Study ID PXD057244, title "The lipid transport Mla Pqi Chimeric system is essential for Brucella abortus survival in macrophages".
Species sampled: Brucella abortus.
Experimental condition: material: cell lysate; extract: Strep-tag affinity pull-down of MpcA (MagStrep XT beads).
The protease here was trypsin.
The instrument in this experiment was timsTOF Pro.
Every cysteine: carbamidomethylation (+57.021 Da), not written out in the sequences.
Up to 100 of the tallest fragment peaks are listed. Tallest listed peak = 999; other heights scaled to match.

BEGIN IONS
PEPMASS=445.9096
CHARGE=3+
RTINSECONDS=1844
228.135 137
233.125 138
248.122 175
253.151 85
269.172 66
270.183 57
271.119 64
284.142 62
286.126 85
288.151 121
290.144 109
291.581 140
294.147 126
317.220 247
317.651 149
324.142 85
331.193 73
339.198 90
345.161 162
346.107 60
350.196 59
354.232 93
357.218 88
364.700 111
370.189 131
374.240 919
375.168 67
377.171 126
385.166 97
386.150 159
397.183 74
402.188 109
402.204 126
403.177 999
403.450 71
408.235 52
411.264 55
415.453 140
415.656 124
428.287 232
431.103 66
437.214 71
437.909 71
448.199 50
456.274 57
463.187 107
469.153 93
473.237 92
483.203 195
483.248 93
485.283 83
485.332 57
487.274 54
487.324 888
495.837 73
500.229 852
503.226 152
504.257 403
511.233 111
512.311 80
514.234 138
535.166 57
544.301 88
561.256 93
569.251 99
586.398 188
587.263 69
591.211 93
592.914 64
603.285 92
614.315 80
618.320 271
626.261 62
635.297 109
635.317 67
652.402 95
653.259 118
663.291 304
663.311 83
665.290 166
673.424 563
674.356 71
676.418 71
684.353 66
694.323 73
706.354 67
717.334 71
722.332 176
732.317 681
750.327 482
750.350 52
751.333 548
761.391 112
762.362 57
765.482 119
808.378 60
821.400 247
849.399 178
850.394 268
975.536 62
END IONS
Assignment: MRDPYSVLGVAK - very strong
Mods: none
Calculated mass: 1334.7017 Da
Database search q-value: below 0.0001
Protein's organism: Brucella abortus
Measured neutral mass: 1334.707 Da
Identified fragments: 403.177 = b3, 374.240 = y4, 487.324 = y5, 500.229 = b4, 732.317 = b6-H2O, 673.424 = y7, 750.327 = b6, 663.291 = b5, 317.220 = y3, 821.400 = a7, 483.203 = b4-NH3, 586.398 = y6, 849.399 = b7, 722.332 = a6, 386.150 = b3-NH3, 228.135 = int GVA, 288.151 = b2, 635.297 = a5, 463.187 = int DPYS, 385.166 = b3-H2O, 473.237 = b8-NH3^2, 357.218 = y4-NH3, 271.119 = b2-NH3, 350.196 = y10^3, 270.183 = int VLG